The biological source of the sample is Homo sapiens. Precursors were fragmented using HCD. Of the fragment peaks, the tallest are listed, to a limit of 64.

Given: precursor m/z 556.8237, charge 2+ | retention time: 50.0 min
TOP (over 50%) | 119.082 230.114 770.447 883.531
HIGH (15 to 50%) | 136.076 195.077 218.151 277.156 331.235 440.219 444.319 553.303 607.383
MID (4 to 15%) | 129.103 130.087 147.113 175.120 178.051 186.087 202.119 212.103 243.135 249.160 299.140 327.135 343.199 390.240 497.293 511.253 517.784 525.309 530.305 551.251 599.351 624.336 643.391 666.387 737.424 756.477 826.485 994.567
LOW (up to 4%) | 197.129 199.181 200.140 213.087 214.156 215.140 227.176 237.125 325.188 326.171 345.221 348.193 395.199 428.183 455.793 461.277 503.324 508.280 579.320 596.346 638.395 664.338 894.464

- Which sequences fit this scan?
  TQLYYLLAK
Probability: 99%

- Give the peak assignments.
  129.103 y1-H2O+
130.087 y1-NH3+
136.076 imm Y
147.113 y1+
199.181 internal LL-CO
200.140 y2-H2O+
202.119 a2+
212.103 b2-H2O+
213.087 b2-NH3+
218.151 y2+
227.176 internal LL
230.114 b2+
249.160 internal LY-CO
277.156 internal LY
299.140 internal YY-CO
325.188 b3-H2O+
326.171 b3-NH3+
327.135 internal YY
331.235 y3+
343.199 b3+
390.240 internal YLL
440.219 internal LYY
444.319 y4+
461.277 internal YLLA
553.303 internal LYYL
607.383 y5+
770.447 y6+
883.531 y7+
994.567 y8-NH3+